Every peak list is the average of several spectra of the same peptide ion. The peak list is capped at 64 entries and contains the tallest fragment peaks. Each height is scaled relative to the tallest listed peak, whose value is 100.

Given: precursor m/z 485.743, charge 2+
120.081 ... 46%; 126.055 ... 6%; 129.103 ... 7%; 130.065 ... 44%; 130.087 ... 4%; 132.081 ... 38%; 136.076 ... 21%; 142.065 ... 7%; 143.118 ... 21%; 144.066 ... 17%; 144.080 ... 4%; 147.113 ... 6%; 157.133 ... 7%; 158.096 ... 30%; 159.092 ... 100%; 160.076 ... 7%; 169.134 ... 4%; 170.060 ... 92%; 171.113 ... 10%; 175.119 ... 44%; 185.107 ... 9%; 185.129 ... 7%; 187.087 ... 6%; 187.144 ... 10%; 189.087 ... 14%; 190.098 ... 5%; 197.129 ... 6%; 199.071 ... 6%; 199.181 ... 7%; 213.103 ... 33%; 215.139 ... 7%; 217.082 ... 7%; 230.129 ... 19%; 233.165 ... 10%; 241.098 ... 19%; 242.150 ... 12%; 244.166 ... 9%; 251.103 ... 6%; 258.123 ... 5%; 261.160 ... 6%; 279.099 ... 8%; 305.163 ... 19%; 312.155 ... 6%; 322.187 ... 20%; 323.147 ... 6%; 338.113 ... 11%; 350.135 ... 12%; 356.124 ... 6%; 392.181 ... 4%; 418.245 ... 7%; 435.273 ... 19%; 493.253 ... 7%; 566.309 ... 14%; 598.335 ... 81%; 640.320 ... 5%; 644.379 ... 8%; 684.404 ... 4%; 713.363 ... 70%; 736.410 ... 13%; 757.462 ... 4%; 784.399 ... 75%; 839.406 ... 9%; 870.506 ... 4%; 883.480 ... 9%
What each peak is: 175.119 [y1 +R]; 322.187 [y2 +F]; 435.273 [y3 +L]; 598.335 [y4 +Y]; 713.363 [y5 +D]; 784.399 [y6 +A]; 258.123 [b2 +WA]; 305.163 [y2-17]; 418.245 [y3-17]; 230.129 [a2]; 233.165 [internal LF-28]; 251.103 [internal DY-28]; 261.160 [internal LF]; 279.099 [internal DY]; 350.135 [internal ADY]; 392.181 [internal DYL]; 120.081 [imm. F]; 136.076 [imm. Y]; 159.092 [imm. W]
Best hit: WADYLFR
Conf.: 99%
Chemical formula: C48H63N11O11; Calculated mass: 969.4709 Da; Bond coverage: 6 of 6; From protein: Ribonucleoside-diphosphate reductase 1 subunit beta (nrdB, P69924); Organism: Escherichia coli; Order not shown by the fragments: none

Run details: Species sampled: Escherichia coli. The fragmentation method was HCD.